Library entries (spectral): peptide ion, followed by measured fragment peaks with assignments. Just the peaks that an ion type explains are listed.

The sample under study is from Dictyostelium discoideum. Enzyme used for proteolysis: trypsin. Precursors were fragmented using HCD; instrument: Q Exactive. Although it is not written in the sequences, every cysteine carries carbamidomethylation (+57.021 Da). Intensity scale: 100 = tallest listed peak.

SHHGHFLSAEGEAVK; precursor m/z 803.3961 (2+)
129.103	18	y1-H2O
147.113	26	y1
195.089	18	int(HG)
225.099	83	b2
246.182	18	y2
258.109	19	int(AEG)
317.220	20	y3
342.159	21	int(GHF)
344.147	57	b3-H2O
362.158	51	b3
503.281	15	y5
556.240	18	b5
580.767	17	b11(2+)
645.287	62	b12(2+)
645.791	64	b12(2+) M+1
680.805	61	b13(2+)
691.347	100	y13(2+)
703.312	24	b6
816.384	21	b7
903.468	28	y9
1244.643	87	y12
P(correct): 0.99

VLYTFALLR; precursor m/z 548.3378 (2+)
86.097	79	Imm-L/I
120.082	7	Imm-F
136.076	51	Imm-Y
175.119	25	y1
185.165	100	a2
213.160	37	b2
237.124	12	int(YT-CO)
265.119	5	int(YT)
271.176	5	y2-NH3
433.247	5	y7-H2O(2+)
472.326	15	y4
619.397	23	y5
720.445	39	y6
883.508	85	y7
996.590	14	y8
P(correct): 0.99

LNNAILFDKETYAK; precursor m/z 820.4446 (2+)
120.081	4	Imm-F
129.103	19	y1-H2O
130.087	6	y1-NH3
136.076	12	Imm-Y
147.113	17	y1
158.093	5	int(NA-CO)
185.129	4	int(AI)
186.088	7	int(NA)
200.140	5	a2
201.124	6	y2-NH3
211.109	6	b2-NH3
218.151	18	y2
228.135	58	b2
229.094	21	int(NN)
244.131	4	int(DK)
261.161	3	int(LF)
299.172	19	int(NAI)
300.131	25	int(NNA)
325.152	19	b3-NH3
342.179	45	b3
381.214	18	y3
385.221	12	a4
396.190	24	b4-NH3
413.215	68	b4
464.252	11	y4-H2O
482.261	29	y4
492.245	4	y8-H2O(2+)
509.273	15	b5-NH3
526.301	18	b5
611.308	7	y5
706.877	14	y12(2+)
739.401	27	y6
854.430	15	y7
1001.494	54	y8
1114.579	100	y9
1227.662	36	y10
1298.699	17	y11
1412.737	14	y12
P(correct): 0.99